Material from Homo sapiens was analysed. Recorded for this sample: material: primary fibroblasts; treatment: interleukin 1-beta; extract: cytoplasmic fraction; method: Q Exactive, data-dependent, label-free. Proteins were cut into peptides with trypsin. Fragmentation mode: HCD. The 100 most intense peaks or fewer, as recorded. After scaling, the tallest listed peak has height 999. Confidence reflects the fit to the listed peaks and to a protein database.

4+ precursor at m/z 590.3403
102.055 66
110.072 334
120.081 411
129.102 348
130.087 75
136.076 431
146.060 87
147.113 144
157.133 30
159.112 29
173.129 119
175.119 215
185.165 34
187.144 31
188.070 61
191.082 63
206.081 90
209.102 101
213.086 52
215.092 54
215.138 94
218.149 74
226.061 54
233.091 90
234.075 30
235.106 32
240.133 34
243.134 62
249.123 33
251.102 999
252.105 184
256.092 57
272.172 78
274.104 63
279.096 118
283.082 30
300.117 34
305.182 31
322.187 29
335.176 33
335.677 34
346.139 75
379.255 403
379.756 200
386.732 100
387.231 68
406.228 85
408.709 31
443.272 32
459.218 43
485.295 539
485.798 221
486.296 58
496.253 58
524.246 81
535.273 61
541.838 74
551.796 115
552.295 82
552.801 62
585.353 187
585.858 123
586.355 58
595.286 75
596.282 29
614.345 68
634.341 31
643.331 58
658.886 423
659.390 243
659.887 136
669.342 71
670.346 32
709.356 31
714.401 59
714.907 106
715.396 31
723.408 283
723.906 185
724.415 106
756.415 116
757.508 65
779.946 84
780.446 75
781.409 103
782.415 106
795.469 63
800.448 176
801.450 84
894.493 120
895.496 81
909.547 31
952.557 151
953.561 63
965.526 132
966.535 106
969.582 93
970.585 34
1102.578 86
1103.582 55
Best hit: KEKLDSVIEFSIPDSLLIRR (almost certain, 99%)
Monoisotopic mass: 2357.3318 Da
Mass error: +0.1 ppm
Share of listed intensity explained: 43%
Neutral mass: 2357.332 Da
Order not shown by the fragments: K1-D5, S6-V7, P13-D14, S15-R19
Explained peaks: 485.295 (y8++); 658.886 (y11++); 120.081 (imm(F)); 379.255 (y6++); 723.408 (y12++); 659.390 (y11++ iso1); 485.798 (y8++ iso1); 175.119 (y1+); 379.756 (y6++ iso1); 585.353 (y10++); 723.906 (y12++ iso1); 800.448 (b7+); 952.557 (y8-NH3+); 659.887 (y11++ iso2); 585.858 (y10++ iso1); 724.415 (y12++ iso2); 969.582 (y8+); 801.450 (b7+ iso1); 779.946 (y13++); 780.446 (y13++ iso1); 541.838 (y9++); 614.345 (b5+); 102.055 (imm(E)); 757.508 (y6+); 953.561 (y8-NH3+ iso1); 714.401 (y12-H2O++); 586.355 (a5+); 486.296 (y8++ iso2); 240.133 (b2-H2O+); 970.585 (y8+ iso1); 300.117 (internal-PDS); 305.182 (b8+++)